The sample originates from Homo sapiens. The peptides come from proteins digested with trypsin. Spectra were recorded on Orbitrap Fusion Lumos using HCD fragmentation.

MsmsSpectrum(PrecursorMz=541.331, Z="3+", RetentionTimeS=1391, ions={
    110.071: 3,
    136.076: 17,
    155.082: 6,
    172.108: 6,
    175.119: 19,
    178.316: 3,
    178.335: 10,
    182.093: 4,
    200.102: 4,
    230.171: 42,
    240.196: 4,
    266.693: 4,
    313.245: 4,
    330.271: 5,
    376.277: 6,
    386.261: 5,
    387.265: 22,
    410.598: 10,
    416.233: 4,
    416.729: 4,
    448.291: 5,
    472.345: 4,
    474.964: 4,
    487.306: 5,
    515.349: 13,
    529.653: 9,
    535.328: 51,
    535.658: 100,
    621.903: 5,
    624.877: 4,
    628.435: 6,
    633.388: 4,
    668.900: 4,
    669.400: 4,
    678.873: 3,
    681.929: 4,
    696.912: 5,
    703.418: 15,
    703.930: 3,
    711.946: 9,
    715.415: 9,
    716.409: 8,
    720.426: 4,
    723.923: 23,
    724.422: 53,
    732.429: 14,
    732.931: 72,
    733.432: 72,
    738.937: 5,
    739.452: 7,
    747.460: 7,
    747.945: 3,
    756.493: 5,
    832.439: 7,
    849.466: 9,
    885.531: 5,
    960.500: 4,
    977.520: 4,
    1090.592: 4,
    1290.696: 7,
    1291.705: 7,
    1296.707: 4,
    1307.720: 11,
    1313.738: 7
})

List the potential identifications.
QAYK[TMT6plex]EQIK[TMT6plex]R - 99%

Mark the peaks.
175.119 is y1 +R; 266.693 is y2 2+ +K[TMT6plex]; 387.265 is y4 2+ +QI; 711.946 is y7 2+ +YK[TMT6plex]E; 474.964 is y7 3+; 747.460 is y8 2+ +A; 200.102 is b2 +QA; 720.426 is b4 +YK[TMT6plex]; 849.466 is b5 +E; 977.520 is b6 +Q; 1090.592 is b7 +I; 515.349 is y2-NH3; 628.435 is y3-NH3; 756.493 is y4-NH3; 885.531 is y5-NH3; 621.903 is y6-NH3 2+; 738.937 is y8-NH3 2+; 182.093 is b2-H2O; 832.439 is b5-NH3; 416.233 is b5-H2O 2+; 416.729 is b5-NH3 2+; 960.500 is b6-NH3; 172.108 is a2; 535.328 is p-H2O 3+; 535.658 is p-NH3 3+; 487.306 is K[TMT6plex]E internal; 136.076 is imm. Y; 230.171 is cleaved tag